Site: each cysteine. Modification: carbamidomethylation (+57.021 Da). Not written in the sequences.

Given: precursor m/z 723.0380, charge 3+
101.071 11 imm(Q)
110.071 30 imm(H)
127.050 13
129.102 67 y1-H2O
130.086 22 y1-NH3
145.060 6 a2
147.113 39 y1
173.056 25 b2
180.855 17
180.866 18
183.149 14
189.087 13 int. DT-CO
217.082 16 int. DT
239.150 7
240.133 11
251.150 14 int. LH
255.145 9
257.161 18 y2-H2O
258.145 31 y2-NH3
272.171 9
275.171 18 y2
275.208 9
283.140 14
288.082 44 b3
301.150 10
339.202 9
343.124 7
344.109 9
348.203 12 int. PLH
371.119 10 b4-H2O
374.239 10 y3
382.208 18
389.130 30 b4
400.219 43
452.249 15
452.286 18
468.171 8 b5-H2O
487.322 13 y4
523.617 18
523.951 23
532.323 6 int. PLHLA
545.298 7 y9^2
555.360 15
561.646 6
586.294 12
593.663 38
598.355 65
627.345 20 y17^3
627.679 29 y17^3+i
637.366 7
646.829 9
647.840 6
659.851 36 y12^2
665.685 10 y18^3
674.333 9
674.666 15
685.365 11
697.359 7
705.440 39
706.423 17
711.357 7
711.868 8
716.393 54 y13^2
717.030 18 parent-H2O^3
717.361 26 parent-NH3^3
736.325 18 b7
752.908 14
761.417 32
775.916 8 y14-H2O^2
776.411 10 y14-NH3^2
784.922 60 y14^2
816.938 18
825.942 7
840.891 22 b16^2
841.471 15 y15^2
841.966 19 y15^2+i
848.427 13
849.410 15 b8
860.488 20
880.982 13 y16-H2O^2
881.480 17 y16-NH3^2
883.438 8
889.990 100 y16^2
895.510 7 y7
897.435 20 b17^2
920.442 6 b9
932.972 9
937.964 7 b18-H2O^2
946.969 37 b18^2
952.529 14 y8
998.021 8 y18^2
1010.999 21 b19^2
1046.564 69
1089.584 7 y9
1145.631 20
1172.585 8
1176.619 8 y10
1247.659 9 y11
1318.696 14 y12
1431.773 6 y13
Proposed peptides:
- GDDTPLHLAASHGHRDIVQK (near certain, 99%)
Molecular formula: C92H147N31O30; Precursor error: -0.4 ppm; Share of listed intensity explained: 58%; Backbone bonds with an ion: 16 of 19; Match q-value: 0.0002; Protein: Scaffold protein ILK (ILK, Q13418); Position in protein: 66-85; Protein's organism: Homo sapiens; Residues whose order the peaks leave open: G1-D2, H14-D16
Probable second peptide in the scan: GDKVWVYPPEKK, 2+, precursor 723.39. Ions: y2 at 275.208, b3 at 301.150, b4 at 400.219, b5 at 586.294, y5 at 598.355, b6 at 685.365, y6 at 761.417, b7 at 848.427, y7 at 860.488, y8 at 1046.564, y9 at 1145.631

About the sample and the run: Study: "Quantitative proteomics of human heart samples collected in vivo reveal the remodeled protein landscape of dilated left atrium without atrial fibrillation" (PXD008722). The sample was taken from Homo sapiens. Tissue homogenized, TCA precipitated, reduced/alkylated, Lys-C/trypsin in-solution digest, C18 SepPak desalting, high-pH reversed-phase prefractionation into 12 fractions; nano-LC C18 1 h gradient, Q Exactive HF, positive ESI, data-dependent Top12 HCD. Sample details: material: right atrium biopsy; clinical group: mitral valve regurgitation; fraction: 11. The peptides result from digestion with trypsin. The data were collected using HCD fragmentation.